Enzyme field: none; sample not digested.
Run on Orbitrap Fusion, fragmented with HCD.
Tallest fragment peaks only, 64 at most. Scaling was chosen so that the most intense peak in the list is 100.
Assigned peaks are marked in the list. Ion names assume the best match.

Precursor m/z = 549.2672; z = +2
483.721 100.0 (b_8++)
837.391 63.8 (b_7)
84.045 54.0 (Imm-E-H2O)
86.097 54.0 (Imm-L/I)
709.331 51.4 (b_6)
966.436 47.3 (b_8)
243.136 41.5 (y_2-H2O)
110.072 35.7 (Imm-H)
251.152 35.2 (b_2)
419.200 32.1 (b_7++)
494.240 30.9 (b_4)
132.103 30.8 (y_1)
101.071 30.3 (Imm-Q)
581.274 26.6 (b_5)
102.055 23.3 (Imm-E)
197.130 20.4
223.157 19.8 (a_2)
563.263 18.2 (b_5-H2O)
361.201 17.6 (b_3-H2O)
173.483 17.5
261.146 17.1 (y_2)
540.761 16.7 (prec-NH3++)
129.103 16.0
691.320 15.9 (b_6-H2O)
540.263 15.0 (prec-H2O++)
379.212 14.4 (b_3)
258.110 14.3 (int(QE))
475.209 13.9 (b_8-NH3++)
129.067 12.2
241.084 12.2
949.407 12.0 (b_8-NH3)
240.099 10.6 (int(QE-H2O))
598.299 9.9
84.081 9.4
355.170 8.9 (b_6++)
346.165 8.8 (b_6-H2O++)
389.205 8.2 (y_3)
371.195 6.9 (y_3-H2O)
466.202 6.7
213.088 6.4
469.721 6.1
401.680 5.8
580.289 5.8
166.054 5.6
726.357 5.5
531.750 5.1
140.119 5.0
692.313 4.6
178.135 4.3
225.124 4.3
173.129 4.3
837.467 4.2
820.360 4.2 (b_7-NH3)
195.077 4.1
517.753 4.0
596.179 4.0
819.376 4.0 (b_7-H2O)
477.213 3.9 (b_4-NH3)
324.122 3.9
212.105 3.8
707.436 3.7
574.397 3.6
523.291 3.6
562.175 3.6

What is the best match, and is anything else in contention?
1. HLQDSQQEI (prob. 0.99)